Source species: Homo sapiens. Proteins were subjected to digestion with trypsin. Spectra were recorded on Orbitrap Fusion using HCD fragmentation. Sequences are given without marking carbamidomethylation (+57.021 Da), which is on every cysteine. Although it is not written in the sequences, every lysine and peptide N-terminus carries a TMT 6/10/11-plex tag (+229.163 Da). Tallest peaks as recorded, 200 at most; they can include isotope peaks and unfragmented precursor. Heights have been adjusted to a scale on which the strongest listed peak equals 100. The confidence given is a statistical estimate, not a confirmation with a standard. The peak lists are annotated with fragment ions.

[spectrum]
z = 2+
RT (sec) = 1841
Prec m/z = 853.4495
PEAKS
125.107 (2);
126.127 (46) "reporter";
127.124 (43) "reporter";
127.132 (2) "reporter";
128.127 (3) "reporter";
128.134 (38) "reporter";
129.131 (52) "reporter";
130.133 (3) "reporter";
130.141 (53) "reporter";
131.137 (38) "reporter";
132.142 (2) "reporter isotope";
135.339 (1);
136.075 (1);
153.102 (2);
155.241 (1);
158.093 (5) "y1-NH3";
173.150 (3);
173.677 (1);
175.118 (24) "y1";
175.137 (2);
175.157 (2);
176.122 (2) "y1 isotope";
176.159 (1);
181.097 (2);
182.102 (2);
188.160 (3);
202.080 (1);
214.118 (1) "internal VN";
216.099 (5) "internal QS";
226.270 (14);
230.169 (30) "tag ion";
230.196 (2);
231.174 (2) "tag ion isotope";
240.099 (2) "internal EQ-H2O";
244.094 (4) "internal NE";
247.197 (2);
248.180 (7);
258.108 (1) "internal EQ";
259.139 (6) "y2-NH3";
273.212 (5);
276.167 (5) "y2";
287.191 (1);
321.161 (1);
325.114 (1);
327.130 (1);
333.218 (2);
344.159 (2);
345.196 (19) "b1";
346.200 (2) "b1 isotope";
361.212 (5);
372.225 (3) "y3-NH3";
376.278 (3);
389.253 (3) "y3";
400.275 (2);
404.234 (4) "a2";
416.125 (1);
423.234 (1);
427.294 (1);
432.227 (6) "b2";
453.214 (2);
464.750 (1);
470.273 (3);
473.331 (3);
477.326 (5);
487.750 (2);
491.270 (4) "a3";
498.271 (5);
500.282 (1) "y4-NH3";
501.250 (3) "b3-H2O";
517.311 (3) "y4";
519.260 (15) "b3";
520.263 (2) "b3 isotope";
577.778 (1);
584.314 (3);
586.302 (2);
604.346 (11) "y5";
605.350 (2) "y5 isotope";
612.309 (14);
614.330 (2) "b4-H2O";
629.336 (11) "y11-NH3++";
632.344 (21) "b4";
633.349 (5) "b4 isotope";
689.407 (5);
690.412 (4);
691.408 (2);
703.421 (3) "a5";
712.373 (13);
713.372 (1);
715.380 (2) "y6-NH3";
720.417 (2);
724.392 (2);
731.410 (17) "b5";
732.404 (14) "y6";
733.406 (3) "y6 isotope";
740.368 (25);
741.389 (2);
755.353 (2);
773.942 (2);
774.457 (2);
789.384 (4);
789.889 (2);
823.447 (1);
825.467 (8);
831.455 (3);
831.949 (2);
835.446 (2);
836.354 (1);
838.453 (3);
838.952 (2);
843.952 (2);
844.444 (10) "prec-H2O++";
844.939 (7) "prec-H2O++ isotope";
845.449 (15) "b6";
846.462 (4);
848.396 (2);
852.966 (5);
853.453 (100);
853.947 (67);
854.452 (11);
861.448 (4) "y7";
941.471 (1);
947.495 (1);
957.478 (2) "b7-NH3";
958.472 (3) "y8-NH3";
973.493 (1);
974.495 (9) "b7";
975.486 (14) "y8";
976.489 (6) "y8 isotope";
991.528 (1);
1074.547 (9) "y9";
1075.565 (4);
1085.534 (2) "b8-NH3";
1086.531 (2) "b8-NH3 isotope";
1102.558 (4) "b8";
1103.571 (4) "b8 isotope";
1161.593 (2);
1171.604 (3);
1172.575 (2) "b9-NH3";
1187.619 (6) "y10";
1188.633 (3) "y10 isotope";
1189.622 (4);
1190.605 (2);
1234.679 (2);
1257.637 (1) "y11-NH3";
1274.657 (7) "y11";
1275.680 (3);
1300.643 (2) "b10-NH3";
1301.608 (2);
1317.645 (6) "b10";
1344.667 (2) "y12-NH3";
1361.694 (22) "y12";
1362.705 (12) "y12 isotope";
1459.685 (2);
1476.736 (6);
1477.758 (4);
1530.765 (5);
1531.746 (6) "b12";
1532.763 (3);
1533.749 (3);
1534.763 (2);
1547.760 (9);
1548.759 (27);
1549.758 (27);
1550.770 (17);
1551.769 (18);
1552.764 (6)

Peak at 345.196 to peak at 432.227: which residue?
The spacing comes out at 87.031. That corresponds to serine (S), residue mass 87.032.

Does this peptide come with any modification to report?
No.

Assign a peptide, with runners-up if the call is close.
DSSLVNEQSQITR [99%]

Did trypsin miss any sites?
There are none.